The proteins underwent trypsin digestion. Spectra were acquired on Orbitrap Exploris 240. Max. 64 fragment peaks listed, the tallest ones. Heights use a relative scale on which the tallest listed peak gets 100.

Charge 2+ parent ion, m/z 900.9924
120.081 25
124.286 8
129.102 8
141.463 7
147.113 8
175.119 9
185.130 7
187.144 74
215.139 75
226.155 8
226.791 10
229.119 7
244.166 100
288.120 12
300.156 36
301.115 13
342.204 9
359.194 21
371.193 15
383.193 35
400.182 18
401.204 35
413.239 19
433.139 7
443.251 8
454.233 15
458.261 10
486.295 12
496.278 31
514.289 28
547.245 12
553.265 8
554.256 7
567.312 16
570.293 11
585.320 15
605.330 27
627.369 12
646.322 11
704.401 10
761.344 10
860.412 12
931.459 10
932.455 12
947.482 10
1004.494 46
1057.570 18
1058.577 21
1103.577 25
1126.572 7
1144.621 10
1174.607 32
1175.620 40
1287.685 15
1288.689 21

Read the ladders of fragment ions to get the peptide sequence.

Precursor m/z = 900.9924, charge = 2+, neutral mass = 1799.970 Da.

y ions: C-terminus first, starting mass water plus a proton (19.018):
y1 147.113: +128.095 = K
y2 244.166: +97.053 = P
y3 359.194: +115.028 = D
y4 458.261: +99.067 = V
y5 605.330: +147.069 = F
y6 704.401: +99.071 = V
y8 947.482: +243.081 = maybe D + Q, or E + N, or G + W; order not shown
y9 1004.494: +57.012 = G
y10 1103.577: +99.083 = V
y11 1174.607: +71.030 = A
y12 1287.685: +113.078 = L/I
Mass difference, last y ion to MH+: 513.29 = a gap, left open

b ladder from the N-terminus, baseline proton = 1.007:
b2 215.139: +214.132 = maybe L/I + T; order not shown
b4 443.251: +228.112 = maybe D + L/I, or E + V, or M + P; order not shown
b5 514.289: +71.038 = A
b6 627.369: +113.080 = L/I

The steps fix <gap 214.132><gap 228.112>ALAVG<gap 243.081>VFVDPK, where a mass stands for residues that they leave open. Leu and Ile weigh the same, so both are written L.

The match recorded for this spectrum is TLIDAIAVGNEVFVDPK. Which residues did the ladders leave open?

214.132 Da is TL, whose residues add up to 214.132.
228.112 Da is ID, whose residues add up to 228.111.
243.081 Da is NE, whose residues add up to 243.086.
Peptide mass: 1799.967 Da (calculated).

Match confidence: 99%
Ions assigned:
244.166  y2
215.139  b2
187.144  a2
1004.494  y9
300.156  internal IDA
1174.607  y11
496.278  b5-H2O
514.289  b5
605.330  y5
120.081  immonium F
1103.577  y10
359.194  y3
1288.689  y12 M+1
413.239  internal LIDA
400.182  internal VGNE
371.193  internal DAIA
1287.685  y12
301.115  internal GNE
486.295  a5
627.369  b6
704.401  y6
947.482  y8
458.261  y4
342.204  internal LID
226.155  y2-H2O
147.113  y1
443.251  b4
129.102  y1-H2O
185.130  internal AI
229.119  internal ID